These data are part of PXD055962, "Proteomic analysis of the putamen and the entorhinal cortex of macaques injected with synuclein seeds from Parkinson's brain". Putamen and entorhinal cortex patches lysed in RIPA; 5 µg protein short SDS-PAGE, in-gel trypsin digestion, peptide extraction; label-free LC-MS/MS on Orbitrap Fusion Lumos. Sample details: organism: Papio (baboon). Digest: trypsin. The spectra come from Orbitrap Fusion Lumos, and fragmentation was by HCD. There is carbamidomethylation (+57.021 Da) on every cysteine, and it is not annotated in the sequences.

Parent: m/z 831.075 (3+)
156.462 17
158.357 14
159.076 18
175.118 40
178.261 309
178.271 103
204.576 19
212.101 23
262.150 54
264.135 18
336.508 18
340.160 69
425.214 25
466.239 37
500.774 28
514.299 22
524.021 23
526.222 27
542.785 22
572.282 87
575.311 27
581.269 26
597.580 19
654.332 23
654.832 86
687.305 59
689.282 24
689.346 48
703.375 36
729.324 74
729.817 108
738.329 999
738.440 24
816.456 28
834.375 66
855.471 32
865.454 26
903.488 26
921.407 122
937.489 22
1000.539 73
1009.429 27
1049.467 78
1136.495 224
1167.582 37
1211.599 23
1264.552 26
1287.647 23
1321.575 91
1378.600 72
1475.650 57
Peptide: SGGPALGAGHVQEESNPSLQALESR - 90%
Explained intensity: 11%; Bonds covered: 7 of 24
Peak labels: 175.118 (y1); 262.150 (y2); 575.311 (y5); 703.375 (y6); 816.456 (y7); 903.488 (y8); 1000.539 (y9); 500.774 (y9 2+); 572.282 (b13-H2O 2+)
Probable co-eluting peptide: GEPGGQSQSFDFYSR/2 at m/z 831.36, with 425.214 (y3); 526.222 (b6); 687.305 (y5); 834.375 (y6); 921.407 (y7); 1049.467 (y8); 1136.495 (y9); 1264.552 (y10); 1321.575 (y11); 1378.600 (y12); 1475.650 (y13)